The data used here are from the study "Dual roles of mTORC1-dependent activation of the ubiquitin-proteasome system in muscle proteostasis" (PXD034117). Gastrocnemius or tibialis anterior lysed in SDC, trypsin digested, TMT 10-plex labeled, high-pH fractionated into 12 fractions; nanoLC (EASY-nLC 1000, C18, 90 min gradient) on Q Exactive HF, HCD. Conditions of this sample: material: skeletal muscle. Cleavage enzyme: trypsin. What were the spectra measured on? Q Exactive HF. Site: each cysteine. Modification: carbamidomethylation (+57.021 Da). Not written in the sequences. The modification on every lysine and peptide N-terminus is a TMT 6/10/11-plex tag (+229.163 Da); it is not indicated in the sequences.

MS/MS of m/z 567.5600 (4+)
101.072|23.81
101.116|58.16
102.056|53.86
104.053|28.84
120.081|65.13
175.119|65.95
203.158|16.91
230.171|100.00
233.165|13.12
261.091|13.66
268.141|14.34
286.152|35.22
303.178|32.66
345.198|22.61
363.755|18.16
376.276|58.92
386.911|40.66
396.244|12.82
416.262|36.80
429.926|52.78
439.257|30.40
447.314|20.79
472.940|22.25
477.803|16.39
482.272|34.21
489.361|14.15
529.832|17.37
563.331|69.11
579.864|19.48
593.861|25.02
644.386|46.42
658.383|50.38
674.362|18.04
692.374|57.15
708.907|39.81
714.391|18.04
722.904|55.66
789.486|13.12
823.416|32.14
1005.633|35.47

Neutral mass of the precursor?
2266.211 Da [(m/z − 1.00728) × 4].

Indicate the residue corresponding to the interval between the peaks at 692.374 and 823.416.
A gap of 131.042 fits methionine (M), residue mass 131.040.

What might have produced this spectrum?
RKPMSQEEMEFIQR, probability 0.99

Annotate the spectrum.
230.171 → cleaved tag
563.331 → y4+
175.119 → y1+
120.081 → imm. F
692.374 → y5+
722.904 → b8++
102.056 → imm. E
658.383 → b7++
416.262 → y3+
286.152 → y2-NH3+
482.272 → b8+++
303.178 → y2+
823.416 → y6+
439.257 → b7+++
104.053 → imm. M
593.861 → b6++
101.072 → imm. Q
363.755 → b2-NH3++
674.362 → y5-H2O+
714.391 → b8-NH3++
529.832 → b5++
477.803 → b4-NH3++
261.091 → internal-EM
396.244 → b6+++

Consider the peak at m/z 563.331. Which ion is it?
Peak m/z 563.331 -> y4+: the last 4 residues (FIQR), charge 1+.